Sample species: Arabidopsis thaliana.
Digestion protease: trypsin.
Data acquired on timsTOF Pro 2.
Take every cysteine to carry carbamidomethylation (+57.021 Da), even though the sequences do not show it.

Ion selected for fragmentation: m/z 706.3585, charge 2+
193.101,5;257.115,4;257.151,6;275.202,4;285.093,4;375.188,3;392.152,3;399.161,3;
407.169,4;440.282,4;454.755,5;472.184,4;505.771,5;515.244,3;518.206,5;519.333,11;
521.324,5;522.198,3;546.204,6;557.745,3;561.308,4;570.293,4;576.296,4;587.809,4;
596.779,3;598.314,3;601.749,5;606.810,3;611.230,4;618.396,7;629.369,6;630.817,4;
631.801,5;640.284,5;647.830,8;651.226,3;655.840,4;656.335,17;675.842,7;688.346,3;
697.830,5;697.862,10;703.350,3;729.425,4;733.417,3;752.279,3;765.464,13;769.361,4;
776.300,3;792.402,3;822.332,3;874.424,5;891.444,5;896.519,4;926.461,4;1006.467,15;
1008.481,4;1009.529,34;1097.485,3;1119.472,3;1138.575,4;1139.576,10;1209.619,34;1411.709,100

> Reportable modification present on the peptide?
Reportable modification: yes; deamidation on N5.

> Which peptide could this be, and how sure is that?
TTAEN[Deamidated]EFVMLKK
Estimated probability: 99%
Alternatives: nothing close

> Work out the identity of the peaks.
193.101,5 unassigned;257.115,4 unassigned;257.151,6 unassigned;275.202,4 y2;285.093,4 unassigned;375.188,3 unassigned;392.152,3 unassigned;399.161,3 unassigned;
407.169,4 unassigned;440.282,4 unassigned;454.755,5 unassigned;472.184,4 unassigned;505.771,5 unassigned;515.244,3 unassigned;518.206,5 b5;519.333,11 y4;
521.324,5 unassigned;522.198,3 unassigned;546.204,6 unassigned;557.745,3 unassigned;561.308,4 unassigned;570.293,4 unassigned;576.296,4 unassigned;587.809,4 unassigned;
596.779,3 unassigned;598.314,3 unassigned;601.749,5 unassigned;606.810,3 unassigned;611.230,4 unassigned;618.396,7 y5;629.369,6 unassigned;630.817,4 unassigned;
631.801,5 unassigned;640.284,5 unassigned;647.830,8 unassigned;651.226,3 unassigned;655.840,4 y11^2;656.335,17 unassigned;675.842,7 unassigned;688.346,3 unassigned;
697.830,5 unassigned;697.862,10 unassigned;703.350,3 unassigned;729.425,4 unassigned;733.417,3 unassigned;752.279,3 unassigned;765.464,13 y6;769.361,4 unassigned;
776.300,3 b7-H2O;792.402,3 unassigned;822.332,3 unassigned;874.424,5 unassigned;891.444,5 unassigned;896.519,4 unassigned;926.461,4 unassigned;1006.467,15 unassigned;
1008.481,4 unassigned;1009.529,34 y8;1097.485,3 unassigned;1119.472,3 unassigned;1138.575,4 y9;1139.576,10 unassigned;1209.619,34 y10;1411.709,100 parent

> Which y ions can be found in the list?
y2, y4, y5, y6, y8, y9, y10 and y11.

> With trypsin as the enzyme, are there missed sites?
Missed cleavages: 1; C-terminal to K11.